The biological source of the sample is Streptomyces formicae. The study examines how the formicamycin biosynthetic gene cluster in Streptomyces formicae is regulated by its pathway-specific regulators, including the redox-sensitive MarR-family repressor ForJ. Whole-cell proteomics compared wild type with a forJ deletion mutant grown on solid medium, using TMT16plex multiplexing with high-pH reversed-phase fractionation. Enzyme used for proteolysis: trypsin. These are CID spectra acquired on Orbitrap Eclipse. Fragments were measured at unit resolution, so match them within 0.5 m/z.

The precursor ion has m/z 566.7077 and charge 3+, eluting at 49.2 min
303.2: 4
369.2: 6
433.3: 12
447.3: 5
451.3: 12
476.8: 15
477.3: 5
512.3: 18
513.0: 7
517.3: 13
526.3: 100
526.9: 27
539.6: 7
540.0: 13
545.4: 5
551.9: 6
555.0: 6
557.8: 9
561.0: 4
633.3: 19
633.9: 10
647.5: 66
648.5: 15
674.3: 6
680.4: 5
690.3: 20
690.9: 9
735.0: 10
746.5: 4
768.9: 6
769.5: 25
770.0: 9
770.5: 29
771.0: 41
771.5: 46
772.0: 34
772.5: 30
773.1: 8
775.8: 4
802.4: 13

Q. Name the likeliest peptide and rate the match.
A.
1) (+304.21)-K(+304.21)QSVPVK(+304.21) | 99%

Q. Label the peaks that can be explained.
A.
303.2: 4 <unassigned>
369.2: 6 <unassigned>
433.3: 12 <y1-H2O or b2²⁺>
447.3: 5 <unassigned>
451.3: 12 <y1>
476.8: 15 <b3²⁺>
477.3: 5 <unassigned>
512.3: 18 <unassigned>
513.0: 7 <unassigned>
517.3: 13 <b4-H2O²⁺>
526.3: 100 <b4²⁺>
526.9: 27 <unassigned>
539.6: 7 <unassigned>
540.0: 13 <unassigned>
545.4: 5 <unassigned>
551.9: 6 <unassigned>
555.0: 6 <unassigned>
557.8: 9 <unassigned>
561.0: 4 <unassigned>
633.3: 19 <unassigned>
633.9: 10 <unassigned>
647.5: 66 <y3>
648.5: 15 <y3 isotope>
674.3: 6 <unassigned>
680.4: 5 <unassigned>
690.3: 20 <unassigned>
690.9: 9 <unassigned>
735.0: 10 <unassigned>
746.5: 4 <y4>
768.9: 6 <unassigned>
769.5: 25 <unassigned>
770.0: 9 <unassigned>
770.5: 29 <unassigned>
771.0: 41 <unassigned>
771.5: 46 <unassigned>
772.0: 34 <unassigned>
772.5: 30 <unassigned>
773.1: 8 <unassigned>
775.8: 4 <unassigned>
802.4: 13 <unassigned>